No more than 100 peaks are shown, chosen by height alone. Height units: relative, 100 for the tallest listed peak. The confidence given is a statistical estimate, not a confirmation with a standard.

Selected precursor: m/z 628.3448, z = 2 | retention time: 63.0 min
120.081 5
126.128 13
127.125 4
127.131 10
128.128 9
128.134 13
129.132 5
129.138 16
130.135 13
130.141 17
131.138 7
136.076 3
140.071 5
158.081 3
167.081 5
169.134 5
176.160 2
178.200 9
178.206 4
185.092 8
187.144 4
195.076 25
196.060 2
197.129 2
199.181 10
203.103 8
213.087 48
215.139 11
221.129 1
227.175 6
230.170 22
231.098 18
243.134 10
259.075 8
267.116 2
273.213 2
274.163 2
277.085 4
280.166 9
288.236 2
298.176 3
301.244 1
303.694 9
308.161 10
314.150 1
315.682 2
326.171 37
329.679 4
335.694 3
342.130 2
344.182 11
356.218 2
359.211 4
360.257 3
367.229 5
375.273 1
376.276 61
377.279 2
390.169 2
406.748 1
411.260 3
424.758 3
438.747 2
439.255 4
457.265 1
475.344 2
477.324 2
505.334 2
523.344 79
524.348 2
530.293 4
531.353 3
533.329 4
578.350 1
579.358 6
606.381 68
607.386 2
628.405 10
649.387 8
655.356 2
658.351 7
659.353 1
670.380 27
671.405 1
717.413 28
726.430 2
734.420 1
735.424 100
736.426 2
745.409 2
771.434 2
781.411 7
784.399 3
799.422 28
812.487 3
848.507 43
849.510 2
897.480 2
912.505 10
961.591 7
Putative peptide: ETLLEM[Oxidation]FK[TMT6plex] (0.99)
Elemental formula: C54[13C]4H95N10[15N]O17S
Share of listed intensity explained: 70%
Bond coverage: 6 of 7
Protein match: Threonine--tRNA ligase 1, cytoplasmic (Tars1, Q9D0R2)
Precursor neutral mass: 1254.675 Da
Order not shown by the fragments: E1-T2
Annotated peaks: 376.276 -> y1 | 523.344 -> y2 | 670.380 -> y3 | 799.422 -> y4 | 912.505 -> y5 | 231.098 -> b2 | 344.182 -> b3 | 457.265 -> b4 | 505.334 -> y2-H2O | 606.381 -> y3-CH4SO | 735.424 -> y4-CH4SO | 781.411 -> y4-H2O | 848.507 -> y5-CH4SO | 961.591 -> y6-CH4SO | 213.087 -> b2-H2O | 326.171 -> b3-H2O | 439.255 -> b4-H2O | 203.103 -> a2 | 356.218 -> internal LLE | 390.169 -> internal LEM[Oxidation] | 120.081 -> immonium F | 230.170 -> tag ion | 126.128 -> tag reporter | 127.125 -> tag reporter | 127.131 -> tag reporter | 128.128 -> tag reporter | 128.134 -> tag reporter | 129.132 -> tag reporter | 129.138 -> tag reporter | 130.135 -> tag reporter | 130.141 -> tag reporter | 131.138 -> tag reporter | 377.279 -> y1 M+1 | 524.348 -> y2 M+1 | 607.386 -> y3-CH4SO M+1 | 736.426 -> y4-CH4SO M+1 | 849.510 -> y5-CH4SO M+1

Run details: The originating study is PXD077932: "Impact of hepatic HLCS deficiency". The sample was prepared from Mus musculus. Study of how liver-specific loss of the biotin ligase Hlcs, which removes all biotin-dependent carboxylation, changes the liver proteome. Livers of 24 h fasted Hlcs floxed mice injected with eGFP (control) or iCre virus were pooled in one TMT 10-plex set and fractionated into 24 fractions. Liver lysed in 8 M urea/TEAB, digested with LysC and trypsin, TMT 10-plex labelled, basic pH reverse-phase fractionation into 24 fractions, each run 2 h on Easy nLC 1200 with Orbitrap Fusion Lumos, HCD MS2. The sample: run type: fraction series; material: liver; genotype: Hlcs floxed; time: 24 h fasted; tmt mix: eGFP-injected control and iCre-injected Hlcs liver knockout; fraction: 14. Digested with trypsin. Fragmentation: HCD; instrument: Orbitrap Fusion Lumos.